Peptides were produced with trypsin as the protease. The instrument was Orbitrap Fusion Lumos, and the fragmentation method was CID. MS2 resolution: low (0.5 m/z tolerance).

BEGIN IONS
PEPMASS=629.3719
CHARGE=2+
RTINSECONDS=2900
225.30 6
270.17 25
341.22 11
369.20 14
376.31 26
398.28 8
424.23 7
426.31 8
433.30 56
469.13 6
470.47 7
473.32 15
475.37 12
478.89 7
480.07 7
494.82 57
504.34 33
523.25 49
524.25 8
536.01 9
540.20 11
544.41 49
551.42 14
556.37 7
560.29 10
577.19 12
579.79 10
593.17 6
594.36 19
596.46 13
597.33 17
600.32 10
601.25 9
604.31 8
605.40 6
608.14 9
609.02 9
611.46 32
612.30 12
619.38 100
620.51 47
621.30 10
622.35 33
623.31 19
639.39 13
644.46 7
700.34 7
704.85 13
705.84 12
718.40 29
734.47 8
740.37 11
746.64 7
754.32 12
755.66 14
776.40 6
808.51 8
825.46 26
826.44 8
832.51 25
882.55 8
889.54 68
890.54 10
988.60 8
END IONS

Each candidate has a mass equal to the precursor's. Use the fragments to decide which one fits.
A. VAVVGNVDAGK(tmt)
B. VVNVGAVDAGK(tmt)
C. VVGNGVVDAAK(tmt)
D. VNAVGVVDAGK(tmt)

A, i.e. VAVVGNVDAGK(tmt). Matched b and y ion counts: 19 for A, 14 for B, 4 for C and 12 for D.

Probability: 0.99
Peaks accounted for: [(270.17, "b3+"), (341.22, "a4+"), (369.20, "b4+"), (376.31, "y1+"), (398.28, "a5+"), (426.31, "b5+"), (433.30, "y2+"), (494.82, "y8++"), (504.34, "y3+"), (523.25, "b6-NH3+"), (524.25, "b6-NH3+ 13C"), (540.20, "b6+"), (544.41, "y9++"), (619.38, "y4+"), (622.35, "b7-NH3+"), (639.39, "b7+"), (700.34, "y5-H2O+"), (718.40, "y5+"), (754.32, "b8+"), (808.51, "b9-NH3+"), (825.46, "b9+"), (826.44, "b9+ 13C"), (832.51, "y6+"), (882.55, "b10+"), (889.54, "y7+"), (890.54, "y7+ 13C"), (988.60, "y8+")]